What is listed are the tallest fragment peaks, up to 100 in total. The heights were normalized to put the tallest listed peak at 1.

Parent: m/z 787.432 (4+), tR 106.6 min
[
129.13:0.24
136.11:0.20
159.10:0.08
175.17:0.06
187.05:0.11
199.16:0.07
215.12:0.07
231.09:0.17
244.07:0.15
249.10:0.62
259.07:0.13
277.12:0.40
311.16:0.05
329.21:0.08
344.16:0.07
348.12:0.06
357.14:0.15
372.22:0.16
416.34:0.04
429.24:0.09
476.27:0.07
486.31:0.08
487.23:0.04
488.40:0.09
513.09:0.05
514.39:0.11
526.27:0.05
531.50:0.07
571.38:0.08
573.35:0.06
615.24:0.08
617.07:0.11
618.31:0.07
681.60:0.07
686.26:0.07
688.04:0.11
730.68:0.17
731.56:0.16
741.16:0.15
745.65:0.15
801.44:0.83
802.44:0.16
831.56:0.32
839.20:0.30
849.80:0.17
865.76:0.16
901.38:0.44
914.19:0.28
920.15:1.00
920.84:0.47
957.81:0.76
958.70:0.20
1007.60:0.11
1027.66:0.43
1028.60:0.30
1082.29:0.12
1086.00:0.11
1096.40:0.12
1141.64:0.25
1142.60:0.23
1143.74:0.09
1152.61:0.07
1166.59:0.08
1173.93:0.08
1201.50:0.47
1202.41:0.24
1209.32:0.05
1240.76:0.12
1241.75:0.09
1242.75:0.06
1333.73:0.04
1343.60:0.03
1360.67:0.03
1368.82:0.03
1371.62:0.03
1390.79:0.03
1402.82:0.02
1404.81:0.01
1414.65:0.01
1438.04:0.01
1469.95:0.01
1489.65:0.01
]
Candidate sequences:
1) EFLGGEIPLHQLDDLTKVNPVTLETVLR, near certain
Modified residues: none | Formula: C142H232N36O44 | Cleavages seen: 16 of 27 | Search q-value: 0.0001 | From protein: Unconventional myosin-XIX (Myo19, Q5SV80) | Protein positions: 26-53 | Species: Mus musculus | Precursor neutral mass: 3145.699 Da | Order taken from the database: E1-F2, G4-I7, H10-D13, D14-L15, P20-V21, L23-E24, V26-L27
Fragment matches:
- 175.17: y1
- 488.40: y4
- 831.56: y7
- 416.34: y7++
- 1027.66: y9
- 514.39: y9++
- 1141.64: y10
- 571.38: y10++
- 1240.76: y11
- 1368.82: y12
- 1469.95: y13
- 849.80: y15++
- 1096.40: y19++
- 1152.61: y20++
- 1201.50: y21++
- 801.44: y21+++
- 920.15: y25+++
- 957.81: y26+++
- 277.12: b2
- 1209.32: b22++
- 920.84: b25+++
- 259.07: b2-H2O
- 372.22: b3-H2O
- 429.24: b4-H2O
- 486.31: b5-H2O
- 615.24: b6-H2O
- 249.10: a2
- 476.27: a5
- 839.20: y22+++ or b15++
- 487.23: b5-H2O isotope
- 1028.60: y9 isotope
- 1241.75: y11 isotope

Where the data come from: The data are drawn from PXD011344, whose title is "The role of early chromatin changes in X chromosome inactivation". The sample material stems from Mus musculus. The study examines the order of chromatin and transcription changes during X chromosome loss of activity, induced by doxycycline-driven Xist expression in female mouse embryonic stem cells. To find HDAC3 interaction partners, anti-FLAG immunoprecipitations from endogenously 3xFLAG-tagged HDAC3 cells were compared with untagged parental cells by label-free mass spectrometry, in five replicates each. Conditions of this sample: strain: TX1072 female embryonic stem cell line or derived clone; material: embryonic stem cell nuclear extract; extract: anti-FLAG immunoprecipitation, on-bead digest. The peptides result from digestion with trypsin. Fragment spectra were generated by HCD and measured on Orbitrap Fusion. Fragment tolerance: 0.5 m/z.